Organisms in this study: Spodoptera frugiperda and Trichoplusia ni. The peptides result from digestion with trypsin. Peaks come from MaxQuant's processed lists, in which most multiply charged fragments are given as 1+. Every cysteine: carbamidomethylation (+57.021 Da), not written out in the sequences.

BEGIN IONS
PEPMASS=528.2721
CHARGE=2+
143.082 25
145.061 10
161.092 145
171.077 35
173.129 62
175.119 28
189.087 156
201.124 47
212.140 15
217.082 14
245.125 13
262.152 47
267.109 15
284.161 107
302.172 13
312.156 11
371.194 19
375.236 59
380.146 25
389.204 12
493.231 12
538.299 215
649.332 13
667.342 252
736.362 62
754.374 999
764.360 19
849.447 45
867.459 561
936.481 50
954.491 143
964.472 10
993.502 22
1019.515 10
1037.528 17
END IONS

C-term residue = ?
Arginine, written R.

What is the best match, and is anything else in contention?
TSLSEYISR
Probability correct: 0.99
Lower-ranked matches: none in contention

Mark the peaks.
175.119 y1 +R
262.152 y2 +S
375.236 y3 +I
538.299 y4 +Y
667.342 y5 +E
754.374 y6 +S
867.459 y7 +L
954.491 y8 +S
189.087 b2 +TS
302.172 b3 +L
389.204 b4 +S
245.125 y2-NH3
649.332 y5-H2O
736.362 y6-H2O
849.447 y7-H2O
936.481 y8-H2O
171.077 b2-H2O
284.161 b3-H2O
371.194 b4-H2O
161.092 a2
173.129 int. SL-CO
201.124 int. SL
217.082 int. SE
380.146 int. SEY
493.231 int. LSEY

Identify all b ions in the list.
b2, b3 and b4.

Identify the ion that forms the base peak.
The ion observed at m/z 754.374 is y6. It represents the last 6 residues (SEYISR), charge 1+.

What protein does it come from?
Heat shock protein 75 kDa, mitochondrial (LOC113508241, A0A7E5X1F1, Trichoplusia ni), residues 475 to 483.